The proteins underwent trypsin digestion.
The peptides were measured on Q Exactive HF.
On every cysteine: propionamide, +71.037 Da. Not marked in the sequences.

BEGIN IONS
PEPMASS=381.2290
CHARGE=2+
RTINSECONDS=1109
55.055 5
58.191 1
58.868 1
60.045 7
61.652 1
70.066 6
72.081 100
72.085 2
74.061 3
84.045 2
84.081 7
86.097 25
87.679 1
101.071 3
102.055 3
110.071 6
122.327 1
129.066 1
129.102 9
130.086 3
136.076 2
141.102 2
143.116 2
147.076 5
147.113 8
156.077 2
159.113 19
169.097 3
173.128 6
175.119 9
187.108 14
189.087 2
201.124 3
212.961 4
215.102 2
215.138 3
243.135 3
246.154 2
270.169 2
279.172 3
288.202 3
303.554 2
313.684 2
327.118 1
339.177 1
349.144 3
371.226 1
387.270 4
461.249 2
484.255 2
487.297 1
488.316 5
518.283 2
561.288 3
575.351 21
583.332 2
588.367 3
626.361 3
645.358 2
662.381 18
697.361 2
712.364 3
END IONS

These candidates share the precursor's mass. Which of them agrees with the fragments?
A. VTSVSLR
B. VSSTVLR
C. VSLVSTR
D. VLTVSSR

B, namely VSSTVLR.

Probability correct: 99%
Annotation: [(175.12, "y1"), (288.20, "y2"), (387.27, "y3"), (488.32, "y4"), (575.35, "y5"), (662.38, "y6"), (187.11, "b2"), (279.17, "y5-H2O++"), (645.36, "y6-NH3"), (169.10, "b2-H2O"), (159.11, "a2"), (173.13, "int TV-CO"), (189.09, "int ST"), (201.12, "int TV"), (60.05, "imm S"), (72.08, "imm V"), (74.06, "imm T"), (86.10, "imm L/I")]